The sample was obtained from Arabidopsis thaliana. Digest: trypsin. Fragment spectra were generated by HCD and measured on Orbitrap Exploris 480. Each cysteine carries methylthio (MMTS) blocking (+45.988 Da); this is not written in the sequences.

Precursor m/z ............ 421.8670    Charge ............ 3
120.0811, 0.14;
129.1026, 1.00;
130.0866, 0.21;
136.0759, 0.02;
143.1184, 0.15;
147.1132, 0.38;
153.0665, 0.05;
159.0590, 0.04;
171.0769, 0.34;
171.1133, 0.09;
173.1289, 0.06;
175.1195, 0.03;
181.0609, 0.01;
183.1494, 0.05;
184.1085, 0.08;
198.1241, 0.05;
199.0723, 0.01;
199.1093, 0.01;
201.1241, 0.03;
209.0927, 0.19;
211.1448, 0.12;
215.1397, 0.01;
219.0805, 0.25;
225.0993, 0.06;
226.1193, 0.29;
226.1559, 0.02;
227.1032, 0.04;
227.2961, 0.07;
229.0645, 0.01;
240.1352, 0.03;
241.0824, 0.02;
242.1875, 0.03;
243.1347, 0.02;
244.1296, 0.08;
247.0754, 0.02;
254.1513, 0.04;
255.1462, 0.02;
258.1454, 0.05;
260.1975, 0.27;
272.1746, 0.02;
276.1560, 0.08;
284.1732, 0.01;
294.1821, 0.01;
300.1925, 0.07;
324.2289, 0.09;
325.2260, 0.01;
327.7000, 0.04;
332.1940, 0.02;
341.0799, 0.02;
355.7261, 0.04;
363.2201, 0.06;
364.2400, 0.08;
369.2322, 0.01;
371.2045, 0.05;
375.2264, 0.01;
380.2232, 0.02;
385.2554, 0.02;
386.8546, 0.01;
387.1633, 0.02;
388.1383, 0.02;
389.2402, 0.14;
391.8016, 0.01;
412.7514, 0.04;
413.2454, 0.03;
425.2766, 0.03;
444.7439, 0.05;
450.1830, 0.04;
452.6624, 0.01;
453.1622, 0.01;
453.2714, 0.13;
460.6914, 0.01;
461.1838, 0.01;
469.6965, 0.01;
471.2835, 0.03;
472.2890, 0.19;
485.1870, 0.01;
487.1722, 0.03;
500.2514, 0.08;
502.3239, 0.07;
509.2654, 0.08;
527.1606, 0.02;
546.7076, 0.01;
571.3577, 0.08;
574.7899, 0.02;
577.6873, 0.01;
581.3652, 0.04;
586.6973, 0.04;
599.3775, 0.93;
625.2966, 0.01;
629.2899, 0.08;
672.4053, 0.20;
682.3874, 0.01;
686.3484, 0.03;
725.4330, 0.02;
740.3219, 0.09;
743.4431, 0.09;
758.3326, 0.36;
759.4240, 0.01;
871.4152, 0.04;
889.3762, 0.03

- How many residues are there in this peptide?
  10 amino acid residues.

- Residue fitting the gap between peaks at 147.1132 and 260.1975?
  Gap of 113.0843 observed, consistent with residue mass 113.0841 for leucine or isoleucine (L/I).

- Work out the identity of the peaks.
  {"y1-H2O": 129.1026, "y1": 147.1132, "y2": 260.1975, "a2": 219.0805, "y1-NH3": 130.0866, "y8 2+": 509.2654, "y7 2+": 444.7439, "b7": 889.3762, "y2-H2O": 242.1875, "b2": 247.0754, "y6 2+": 380.2232, "y9 2+": 574.7899, "b2-H2O": 229.0645, "y3": 375.2264}

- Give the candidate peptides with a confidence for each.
  DMEELRDDIK, 99%